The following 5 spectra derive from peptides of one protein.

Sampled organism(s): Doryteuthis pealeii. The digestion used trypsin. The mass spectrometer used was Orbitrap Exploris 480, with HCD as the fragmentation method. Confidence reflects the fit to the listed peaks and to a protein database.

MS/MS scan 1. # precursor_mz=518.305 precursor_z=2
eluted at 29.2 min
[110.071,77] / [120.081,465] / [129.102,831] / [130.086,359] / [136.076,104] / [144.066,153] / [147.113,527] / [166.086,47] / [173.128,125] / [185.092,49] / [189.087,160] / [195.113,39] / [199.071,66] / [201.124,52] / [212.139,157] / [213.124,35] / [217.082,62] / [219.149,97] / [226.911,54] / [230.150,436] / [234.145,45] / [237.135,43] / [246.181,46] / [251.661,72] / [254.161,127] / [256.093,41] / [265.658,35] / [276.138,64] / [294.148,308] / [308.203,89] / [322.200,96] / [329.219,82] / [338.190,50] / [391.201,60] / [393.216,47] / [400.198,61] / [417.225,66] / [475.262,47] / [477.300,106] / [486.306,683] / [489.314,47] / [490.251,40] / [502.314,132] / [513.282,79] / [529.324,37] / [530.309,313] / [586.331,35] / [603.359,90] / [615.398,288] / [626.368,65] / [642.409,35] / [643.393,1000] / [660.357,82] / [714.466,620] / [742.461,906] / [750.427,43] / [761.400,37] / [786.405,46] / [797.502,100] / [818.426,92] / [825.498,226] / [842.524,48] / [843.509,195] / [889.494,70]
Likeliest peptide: PRYILVM[Oxidation]K
Confidence: 99%
Annotation: 147.113 -> y1; 294.148 -> y2; 393.216 -> y3; 254.161 -> b2; 417.225 -> b3; 530.309 -> b4; 265.658 -> b4 2+; 643.393 -> b5; 322.200 -> b5 2+; 742.461 -> b6; 889.494 -> b7; 129.102 -> y1-H2O; 130.086 -> y1-NH3; 230.150 -> y2-CH4SO; 276.138 -> y2-H2O; 329.219 -> y3-CH4SO; 237.135 -> b2-NH3; 400.198 -> b3-NH3; 513.282 -> b4-NH3; 626.368 -> b5-NH3; 825.498 -> b7-CH4SO; 502.314 -> a4; 615.398 -> a5; 714.466 -> a6; 486.306 -> p-CH4SO 2+; 136.076 -> imm(Y)

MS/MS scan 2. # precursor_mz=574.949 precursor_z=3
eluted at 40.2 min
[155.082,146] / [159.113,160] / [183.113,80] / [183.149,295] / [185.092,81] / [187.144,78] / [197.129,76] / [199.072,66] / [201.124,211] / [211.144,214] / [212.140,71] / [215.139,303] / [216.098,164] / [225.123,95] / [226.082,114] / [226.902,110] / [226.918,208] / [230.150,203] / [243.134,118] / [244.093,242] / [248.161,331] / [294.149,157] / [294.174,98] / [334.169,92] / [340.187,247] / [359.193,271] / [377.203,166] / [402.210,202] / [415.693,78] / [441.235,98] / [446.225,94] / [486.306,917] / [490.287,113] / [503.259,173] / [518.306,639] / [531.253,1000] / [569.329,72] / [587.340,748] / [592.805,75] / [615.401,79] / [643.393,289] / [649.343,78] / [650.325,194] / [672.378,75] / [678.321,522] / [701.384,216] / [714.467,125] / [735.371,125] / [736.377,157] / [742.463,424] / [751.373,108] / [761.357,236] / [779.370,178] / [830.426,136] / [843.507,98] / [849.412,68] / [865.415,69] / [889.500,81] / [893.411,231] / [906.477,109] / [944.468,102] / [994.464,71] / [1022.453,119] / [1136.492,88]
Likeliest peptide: SRSAEFTNENPLETK
Confidence: 99%
Annotation: 248.161 -> y2; 377.203 -> y3; 490.287 -> y4; 587.340 -> y5; 294.174 -> y5 2+; 701.384 -> y6; 830.426 -> y7; 944.468 -> y8; 402.210 -> b4; 531.253 -> b5; 678.321 -> b6; 779.370 -> b7; 893.411 -> b8; 1022.453 -> b9; 1136.492 -> b10; 230.150 -> y2-H2O; 359.193 -> y3-H2O; 569.329 -> y5-H2O; 761.357 -> b7-H2O; 503.259 -> a5; 650.325 -> a6; 751.373 -> a7; 865.415 -> a8; 994.464 -> a9; 340.187 -> internal PLE; 441.235 -> internal PLET

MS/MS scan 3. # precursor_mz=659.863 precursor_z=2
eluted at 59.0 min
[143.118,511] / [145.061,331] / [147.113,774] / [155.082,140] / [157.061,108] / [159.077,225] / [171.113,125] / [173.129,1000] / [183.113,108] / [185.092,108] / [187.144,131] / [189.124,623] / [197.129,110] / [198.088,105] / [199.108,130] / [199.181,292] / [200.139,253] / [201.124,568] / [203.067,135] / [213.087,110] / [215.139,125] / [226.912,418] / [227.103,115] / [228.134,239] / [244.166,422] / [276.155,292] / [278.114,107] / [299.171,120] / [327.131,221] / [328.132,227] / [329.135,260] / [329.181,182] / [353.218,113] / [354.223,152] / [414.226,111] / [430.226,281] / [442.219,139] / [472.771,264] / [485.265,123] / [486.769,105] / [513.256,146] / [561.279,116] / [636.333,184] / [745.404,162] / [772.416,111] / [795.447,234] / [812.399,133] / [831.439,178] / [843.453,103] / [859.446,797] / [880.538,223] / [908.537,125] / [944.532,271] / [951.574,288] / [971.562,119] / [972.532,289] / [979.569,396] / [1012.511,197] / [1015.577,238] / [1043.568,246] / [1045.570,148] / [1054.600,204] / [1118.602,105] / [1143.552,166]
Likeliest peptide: TVM[Oxidation]GRIANLASGL
Confidence: 99%
Annotation: 189.124 -> y2; 276.155 -> y3; 971.562 -> y10; 1118.602 -> y11; 201.124 -> b2; 561.279 -> b5; 745.404 -> b7; 859.446 -> b8; 430.226 -> b8 2+; 972.532 -> b9; 486.769 -> b9 2+; 1043.568 -> b10; 171.113 -> y2-H2O; 329.181 -> y4-H2O; 1054.600 -> y11-CH4SO; 183.113 -> b2-H2O; 795.447 -> b8-CH4SO; 908.537 -> b9-CH4SO; 979.569 -> b10-CH4SO; 173.129 -> a2; 944.532 -> a9; 1015.577 -> a10; 299.171 -> internal IAN

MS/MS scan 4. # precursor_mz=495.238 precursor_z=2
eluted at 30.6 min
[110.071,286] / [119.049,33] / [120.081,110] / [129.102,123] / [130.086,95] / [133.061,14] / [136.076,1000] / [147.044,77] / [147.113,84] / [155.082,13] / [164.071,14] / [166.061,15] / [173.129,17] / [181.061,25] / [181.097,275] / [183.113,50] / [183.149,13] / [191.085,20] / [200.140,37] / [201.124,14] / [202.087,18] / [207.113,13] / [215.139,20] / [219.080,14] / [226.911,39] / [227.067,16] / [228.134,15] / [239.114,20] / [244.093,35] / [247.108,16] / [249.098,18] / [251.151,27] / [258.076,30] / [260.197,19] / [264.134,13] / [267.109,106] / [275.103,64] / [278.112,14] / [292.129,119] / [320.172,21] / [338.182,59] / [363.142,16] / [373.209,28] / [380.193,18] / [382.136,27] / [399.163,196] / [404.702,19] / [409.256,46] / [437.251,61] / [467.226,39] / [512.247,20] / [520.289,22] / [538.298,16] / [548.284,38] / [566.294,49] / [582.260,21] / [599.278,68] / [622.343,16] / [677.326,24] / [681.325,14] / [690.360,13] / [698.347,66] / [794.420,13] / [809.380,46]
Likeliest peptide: YQVSIHEN
Confidence: 99%
Annotation: 133.061 -> y1; 399.163 -> y3; 512.247 -> y4; 599.278 -> y5; 698.347 -> y6; 292.129 -> b2; 244.093 -> y2-H2O; 382.136 -> y3-NH3; 681.325 -> y6-NH3; 809.380 -> y7-NH3; 404.702 -> y7-H2O 2+; 275.103 -> b2-NH3; 264.134 -> a2; 173.129 -> internal SI-CO; 183.113 -> internal SI-H2O; 200.140 -> internal QV-CO; 201.124 -> internal SI; 228.134 -> internal QV; 239.114 -> internal HE-CO; 249.098 -> internal HE-H2O; 251.151 -> internal IH; 267.109 -> internal HE; 320.172 -> internal SIH-H2O; 338.182 -> internal SIH; 380.193 -> internal IHE; 437.251 -> internal VSIH; 467.226 -> internal SIHE; 110.071 -> imm(H); 136.076 -> imm(Y)

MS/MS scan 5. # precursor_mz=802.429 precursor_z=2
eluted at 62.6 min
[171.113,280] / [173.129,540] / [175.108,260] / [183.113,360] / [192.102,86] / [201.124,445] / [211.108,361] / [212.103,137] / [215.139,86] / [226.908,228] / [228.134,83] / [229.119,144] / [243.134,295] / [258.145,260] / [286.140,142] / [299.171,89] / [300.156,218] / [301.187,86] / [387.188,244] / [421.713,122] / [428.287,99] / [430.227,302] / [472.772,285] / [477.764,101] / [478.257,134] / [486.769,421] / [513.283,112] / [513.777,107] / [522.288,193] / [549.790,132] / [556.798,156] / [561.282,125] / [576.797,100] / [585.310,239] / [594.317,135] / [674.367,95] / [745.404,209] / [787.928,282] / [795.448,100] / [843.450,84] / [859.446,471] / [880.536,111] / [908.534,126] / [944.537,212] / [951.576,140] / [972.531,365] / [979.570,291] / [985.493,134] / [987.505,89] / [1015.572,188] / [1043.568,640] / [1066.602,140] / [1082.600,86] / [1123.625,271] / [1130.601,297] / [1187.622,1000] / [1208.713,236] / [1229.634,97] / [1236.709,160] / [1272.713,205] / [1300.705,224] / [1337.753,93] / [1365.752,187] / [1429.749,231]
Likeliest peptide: TVM[Oxidation]GRIANLASGLEVG
Confidence: 99%
Annotation: 175.108 -> y2; 201.124 -> b2; 561.282 -> b5; 674.367 -> b6; 745.404 -> b7; 859.446 -> b8; 430.227 -> b8 2+; 972.531 -> b9; 486.769 -> b9 2+; 1043.568 -> b10; 522.288 -> b10 2+; 1130.601 -> b11; 1187.622 -> b12; 594.317 -> b12 2+; 1300.705 -> b13; 1429.749 -> b14; 286.140 -> y3-H2O; 183.113 -> b2-H2O; 795.448 -> b8-CH4SO; 421.713 -> b8-NH3 2+; 908.534 -> b9-CH4SO; 477.764 -> b9-H2O 2+; 478.257 -> b9-NH3 2+; 979.570 -> b10-CH4SO; 513.283 -> b10-H2O 2+; 513.777 -> b10-NH3 2+; 1066.602 -> b11-CH4SO; 556.798 -> b11-H2O 2+; 1123.625 -> b12-CH4SO; 585.310 -> b12-H2O 2+; 1236.709 -> b13-CH4SO; 1365.752 -> b14-CH4SO; 173.129 -> a2; 944.537 -> a9; 1015.572 -> a10; 1272.713 -> a13; 171.113 -> internal GL; 211.108 -> internal EV-H2O; 215.139 -> internal LE-CO; 228.134 -> internal NL; 229.119 -> internal EV; 243.134 -> internal LE; 258.145 -> internal SGL; 299.171 -> internal IAN; 300.156 -> internal GLE; 387.188 -> internal SGLE

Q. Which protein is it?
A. Sodium/potassium-transporting ATPase subunit alpha (A4LAB2).

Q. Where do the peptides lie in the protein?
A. SRSAEFTNENPLETK (231-245), TVMGRIANLASGL (270-282), TVMGRIANLASGLEVG (270-285), YQVSIHEN (493-500), PRYILVMK (506-513).

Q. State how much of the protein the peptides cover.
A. Coverage by residue: 47 of 1028 (5%).